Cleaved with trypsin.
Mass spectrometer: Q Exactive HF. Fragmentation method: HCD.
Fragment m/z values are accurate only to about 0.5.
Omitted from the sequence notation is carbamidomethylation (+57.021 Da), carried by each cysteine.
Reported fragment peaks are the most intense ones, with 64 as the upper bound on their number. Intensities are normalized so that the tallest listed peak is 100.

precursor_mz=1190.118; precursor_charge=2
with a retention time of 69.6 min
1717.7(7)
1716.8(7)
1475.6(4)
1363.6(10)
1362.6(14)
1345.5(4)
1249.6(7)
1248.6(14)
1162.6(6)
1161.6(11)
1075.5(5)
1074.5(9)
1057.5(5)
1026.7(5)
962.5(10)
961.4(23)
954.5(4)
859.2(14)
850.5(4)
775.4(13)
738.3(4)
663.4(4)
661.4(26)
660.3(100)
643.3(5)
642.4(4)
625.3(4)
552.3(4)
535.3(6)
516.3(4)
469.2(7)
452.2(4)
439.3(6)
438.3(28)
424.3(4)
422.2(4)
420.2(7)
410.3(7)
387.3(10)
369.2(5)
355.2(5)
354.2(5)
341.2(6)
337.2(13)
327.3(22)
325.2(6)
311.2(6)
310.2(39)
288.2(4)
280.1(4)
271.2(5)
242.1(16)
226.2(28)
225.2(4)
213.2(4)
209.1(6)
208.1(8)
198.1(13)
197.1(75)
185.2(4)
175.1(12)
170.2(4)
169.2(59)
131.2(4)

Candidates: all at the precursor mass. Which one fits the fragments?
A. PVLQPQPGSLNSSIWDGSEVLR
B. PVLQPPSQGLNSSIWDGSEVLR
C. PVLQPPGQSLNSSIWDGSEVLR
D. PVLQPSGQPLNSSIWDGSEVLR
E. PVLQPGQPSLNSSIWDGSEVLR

A, which is PVLQPQPGSLNSSIWDGSEVLR.

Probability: 0.99
Fragment annotation:
175.1  y1
288.2  y2
387.3  y3
516.3  y4
660.3  y6
775.4  y7
961.4  y8
1074.5  y9
1161.6  y10
1248.6  y11
1362.6  y12
1475.6  y13
738.3  y13^2
1716.8  y16
859.2  y16^2
197.1  b2
310.2  b3
438.3  b4
535.3  b5
663.4  b6
271.2  y2-17
369.2  y3-18
642.4  y6-18
643.3  y6-17
1057.5  y9-17
1345.5  y12-17
420.2  b4-18
169.2  a2
410.3  a4
439.3  b4 isotope
661.4  y6 isotope
962.5  y8 isotope
1075.5  y9 isotope
1162.6  y10 isotope
1249.6  y11 isotope
1363.6  y12 isotope
1717.7  y16 isotope